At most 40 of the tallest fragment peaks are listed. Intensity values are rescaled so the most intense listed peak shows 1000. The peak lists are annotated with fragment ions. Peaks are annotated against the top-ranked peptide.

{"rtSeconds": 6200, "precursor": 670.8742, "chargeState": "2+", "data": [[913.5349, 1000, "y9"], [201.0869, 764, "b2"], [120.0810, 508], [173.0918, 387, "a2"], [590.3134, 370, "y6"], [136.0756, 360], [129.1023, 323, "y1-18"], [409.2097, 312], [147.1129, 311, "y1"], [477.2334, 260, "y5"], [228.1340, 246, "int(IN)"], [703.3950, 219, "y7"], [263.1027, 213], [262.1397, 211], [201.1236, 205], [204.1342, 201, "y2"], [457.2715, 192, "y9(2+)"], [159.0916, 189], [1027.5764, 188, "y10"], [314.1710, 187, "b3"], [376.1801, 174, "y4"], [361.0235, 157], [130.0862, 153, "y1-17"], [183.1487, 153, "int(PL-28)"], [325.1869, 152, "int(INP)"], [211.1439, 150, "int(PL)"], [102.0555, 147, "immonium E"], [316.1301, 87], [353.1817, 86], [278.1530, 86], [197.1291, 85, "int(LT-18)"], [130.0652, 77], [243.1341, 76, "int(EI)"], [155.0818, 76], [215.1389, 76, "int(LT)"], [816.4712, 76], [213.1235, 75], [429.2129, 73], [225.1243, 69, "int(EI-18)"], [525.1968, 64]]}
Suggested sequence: AEINPLILTGDGK (prob. 0.99)
Monoisotopic mass: 1339.7347 Da
Mass error: -0.7 ppm
Peptide ends: one end was not made by the enzyme

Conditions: Protein digestion was performed with trypsin. The peptide ions were fragmented by HCD; the mass spectrometer was Q Exactive HF.